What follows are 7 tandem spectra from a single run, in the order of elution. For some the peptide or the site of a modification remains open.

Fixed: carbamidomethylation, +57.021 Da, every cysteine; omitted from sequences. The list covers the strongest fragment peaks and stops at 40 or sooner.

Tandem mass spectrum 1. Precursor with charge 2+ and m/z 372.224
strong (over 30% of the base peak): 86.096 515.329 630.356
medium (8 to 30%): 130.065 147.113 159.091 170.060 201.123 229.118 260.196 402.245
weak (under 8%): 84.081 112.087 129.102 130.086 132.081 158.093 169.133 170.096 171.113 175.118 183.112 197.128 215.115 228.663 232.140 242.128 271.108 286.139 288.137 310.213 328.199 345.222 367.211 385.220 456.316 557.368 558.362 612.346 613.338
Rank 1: IDLGLGR
Match probability: 98%
Modified residues: none
Assigned peaks: {"86.096": "Imm-L/I", "112.087": "Imm-R-NH3", "158.093": "y1-NH3", "171.113": "internal LG", "175.118": "y1", "201.123": "a2", "215.115": "y2-NH3", "229.118": "b2", "232.140": "y2", "286.139": "internal DLG", "328.199": "y3-NH3", "345.222": "y3", "385.220": "y4-NH3", "402.245": "y4", "515.329": "y5", "612.346": "y6-H2O", "630.356": "y6"}

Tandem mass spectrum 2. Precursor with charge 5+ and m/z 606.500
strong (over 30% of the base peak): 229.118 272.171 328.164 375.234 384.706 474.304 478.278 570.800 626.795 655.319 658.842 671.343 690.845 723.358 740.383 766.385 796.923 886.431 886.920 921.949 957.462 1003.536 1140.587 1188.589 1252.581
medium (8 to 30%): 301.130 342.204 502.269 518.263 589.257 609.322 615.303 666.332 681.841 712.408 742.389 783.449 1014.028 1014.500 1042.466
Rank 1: EAFPTGVYHLAAGGETTWHGYATHVLSR
Match probability: 90%
Modified residues: none
Assigned peaks: {"375.234": "y3", "474.304": "y4", "502.269": "y9²⁺", "518.263": "internal PTGVY", "570.800": "y10²⁺", "655.319": "y11-NH3²⁺", "712.408": "y6", "783.449": "y7", "886.431": "y16²⁺", "921.949": "y17²⁺", "957.462": "y18²⁺", "1003.536": "y9", "1140.587": "y10"}

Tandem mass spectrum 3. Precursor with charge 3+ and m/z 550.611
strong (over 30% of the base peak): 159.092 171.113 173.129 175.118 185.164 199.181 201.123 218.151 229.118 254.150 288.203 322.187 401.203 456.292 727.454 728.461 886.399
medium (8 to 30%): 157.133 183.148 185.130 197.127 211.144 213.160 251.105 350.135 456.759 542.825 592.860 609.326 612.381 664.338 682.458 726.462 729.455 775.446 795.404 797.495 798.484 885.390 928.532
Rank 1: LGDQQEALWADYLK
Match probability: 60%
Assigned peaks: {"159.092": "Imm-W", "171.113": "b2", "609.326": "y5", "795.404": "y6"}

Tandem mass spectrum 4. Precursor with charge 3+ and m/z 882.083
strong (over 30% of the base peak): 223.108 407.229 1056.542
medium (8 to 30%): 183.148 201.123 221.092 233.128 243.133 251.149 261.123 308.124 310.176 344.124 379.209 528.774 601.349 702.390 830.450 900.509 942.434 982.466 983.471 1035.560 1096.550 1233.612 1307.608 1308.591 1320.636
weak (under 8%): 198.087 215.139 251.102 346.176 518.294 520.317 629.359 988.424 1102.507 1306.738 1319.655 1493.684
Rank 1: IEAGEVEDVLMGCANPEGATGANIAR
Match probability: 60%
Assigned peaks: {"215.139": "a2", "243.133": "b2", "528.774": "y11²⁺", "601.349": "y6", "702.390": "y7", "830.450": "y9", "942.434": "b9", "1056.542": "y11"}

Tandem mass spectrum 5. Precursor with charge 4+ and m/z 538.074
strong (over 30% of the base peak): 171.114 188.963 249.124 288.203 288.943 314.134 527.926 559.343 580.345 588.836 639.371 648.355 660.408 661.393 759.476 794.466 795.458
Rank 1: AVKTVLAHLENTIVSALNKK
Match probability: 90%
Modified residues: none
Assigned peaks: {"171.114": "b2", "639.371": "b12²⁺", "660.408": "y6", "759.476": "y7"}

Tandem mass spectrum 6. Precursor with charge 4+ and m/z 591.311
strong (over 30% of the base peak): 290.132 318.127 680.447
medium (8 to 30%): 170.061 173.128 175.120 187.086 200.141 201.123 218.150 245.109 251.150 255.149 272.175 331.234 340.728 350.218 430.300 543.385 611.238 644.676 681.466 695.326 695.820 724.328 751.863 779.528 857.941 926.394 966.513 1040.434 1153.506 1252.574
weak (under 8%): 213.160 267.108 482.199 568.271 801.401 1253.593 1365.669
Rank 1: MWISAGEHELSDNIVHLVLAK
Match probability: 90%
Modified residues: none
Assigned peaks: {"200.141": "y2-H2O", "201.123": "y2-NH3", "213.160": "internal IV", "218.150": "y2", "251.150": "internal HL", "267.108": "internal EH", "290.132": "a2", "318.127": "b2", "331.234": "y3", "340.728": "y6²⁺", "350.218": "internal IVH", "430.300": "y4", "543.385": "y5", "644.676": "y18³⁺", "680.447": "y6", "966.513": "y18²⁺"}

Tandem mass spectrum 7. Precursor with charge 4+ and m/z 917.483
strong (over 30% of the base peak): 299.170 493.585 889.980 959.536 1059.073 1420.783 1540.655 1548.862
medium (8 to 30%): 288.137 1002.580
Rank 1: IEKEDGGEEFVFVAGGILEVQPQHVTVLADTAIR
Match probability: 60%
Assigned peaks: {"299.170": "internal AGGI", "959.536": "y9", "1059.073": "y20²⁺", "1420.783": "y13", "1548.862": "y14"}

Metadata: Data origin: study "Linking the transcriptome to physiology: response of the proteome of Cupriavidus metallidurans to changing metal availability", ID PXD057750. Organism of origin: Cupriavidus metallidurans CH34. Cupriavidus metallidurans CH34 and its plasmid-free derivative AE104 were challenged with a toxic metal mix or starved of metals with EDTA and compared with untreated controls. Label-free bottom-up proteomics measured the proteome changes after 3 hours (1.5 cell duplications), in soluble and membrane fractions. Experimental condition: medium: Tris-buffered mineral salt medium with sodium gluconate. Enzyme used for proteolysis: trypsin. Instrument: Orbitrap Exploris 480 (fragmentation by HCD).